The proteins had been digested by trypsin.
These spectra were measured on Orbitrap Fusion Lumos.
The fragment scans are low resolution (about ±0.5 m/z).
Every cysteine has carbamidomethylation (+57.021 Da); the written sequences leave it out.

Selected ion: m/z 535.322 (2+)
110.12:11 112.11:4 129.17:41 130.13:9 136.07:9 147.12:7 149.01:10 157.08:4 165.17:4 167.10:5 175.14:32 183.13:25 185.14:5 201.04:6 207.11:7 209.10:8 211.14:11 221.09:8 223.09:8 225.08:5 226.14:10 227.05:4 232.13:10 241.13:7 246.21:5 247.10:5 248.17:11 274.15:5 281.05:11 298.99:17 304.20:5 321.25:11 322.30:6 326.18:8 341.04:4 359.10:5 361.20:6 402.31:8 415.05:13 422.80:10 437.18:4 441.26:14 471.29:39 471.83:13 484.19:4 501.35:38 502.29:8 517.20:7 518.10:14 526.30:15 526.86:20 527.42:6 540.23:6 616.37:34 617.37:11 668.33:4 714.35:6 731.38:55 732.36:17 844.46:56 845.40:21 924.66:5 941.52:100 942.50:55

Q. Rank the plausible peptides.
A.
1. KPLDDVKVR, 0.99

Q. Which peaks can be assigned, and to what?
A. 941.52 (y8+); 844.46 (y7+); 731.38 (y6+); 942.50 (y8+ M+1); 471.29 (y8++); 501.35 (y4+); 616.37 (y5+); 175.14 (y1+); 845.40 (y7+ M+1); 732.36 (y6+ M+1); 526.30 (prec-H2O++); 321.25 (b3-H2O+); 617.37 (y5+ M+1); 226.14 (b2+); 422.80 (y7++); 402.31 (y3+); 209.10 (b2-NH3+); 502.29 (y4+ M+1); 714.35 (y6-NH3+); 274.15 (y2+); 157.08 (y1-H2O+); 668.33 (b6+); 437.18 (b4-NH3+)

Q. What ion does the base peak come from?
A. Identity of m/z 941.52: y8+ - the last 8 residues (PLDDVKVR), charge 1+.

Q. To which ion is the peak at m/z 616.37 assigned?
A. m/z 616.37 represents y5+, namely the last 5 residues (DVKVR), charge 1+.

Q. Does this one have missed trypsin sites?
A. Missed cleavages: 1; C-terminal to K7.

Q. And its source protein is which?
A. Dipeptide-binding protein (dppA, P23847), residues 302 to 310.